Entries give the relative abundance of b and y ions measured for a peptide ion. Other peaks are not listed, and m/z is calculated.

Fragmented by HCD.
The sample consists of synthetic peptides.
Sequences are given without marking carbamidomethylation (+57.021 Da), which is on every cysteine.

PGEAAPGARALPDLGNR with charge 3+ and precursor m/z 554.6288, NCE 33
155.08 21 b2
175.12 8 y1
284.12 20 b3
336.18 2 y6^2
355.16 14 b4
426.20 8 b5
459.27 35 y4
496.27 2 b11^2
570.32 2 y11^2
574.29 2 y5
602.31 3 b13^2
618.84 59 y12^2
654.36 27 y13^2
671.35 7 y6
687.36 3 b15^2
689.88 44 y14^2
754.40 29 y15^2
782.91 100 y16^2
784.43 8 y7
855.47 3 y8

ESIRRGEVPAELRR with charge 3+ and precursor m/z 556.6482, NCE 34
175.12 100 y1
217.08 1 b2
222.66 8 y3^2
287.18 1 y4^2
321.69 5 b5^2
350.20 5 b6^2
371.22 17 y6^2
414.72 47 b7^2
420.76 11 y7^2
444.30 5 y3
464.25 14 b8^2
485.28 1 y8^2
486.27 3 b4
512.78 2 b9^2
548.30 9 b10^2
591.84 2 y10^2
612.82 32 b11^2
642.37 2 b5
669.36 6 b12^2
741.44 12 y6
747.41 47 b13^2
828.43 2 b7
840.51 4 y7
927.50 2 b8

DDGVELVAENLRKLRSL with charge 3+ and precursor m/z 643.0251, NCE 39
132.10 2 y1
219.13 1 y2
231.06 44 b2
288.08 56 b3
375.24 3 y3
386.76 1 y6^2
387.15 5 b4
443.30 2 y7^2
488.32 3 y4
500.32 11 y8^2
516.19 2 b5
564.85 5 y9^2
600.36 31 y10^2
616.41 6 y5
629.28 1 b6
649.90 58 y11^2
706.44 52 y12^2
770.96 100 y13^2
820.50 8 y14^2
849.01 18 y15^2
906.52 1 y16^2
999.64 1 y8

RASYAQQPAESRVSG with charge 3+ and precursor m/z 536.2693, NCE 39
163.07 3 y2
228.15 2 b2
239.62 1 b4^2
262.14 1 y3
275.14 9 b5^2
315.18 10 b3
339.17 3 b6^2
401.71 13 y8^2
403.20 2 b7^2
418.24 3 y4
451.73 1 b8^2
478.24 78 b4
505.27 40 y5
549.28 81 b5
634.32 27 y6
673.33 1 b12^2
677.34 48 b6
705.35 35 y7
802.41 100 y8
805.40 14 b7
930.46 4 y9
1058.52 1 y10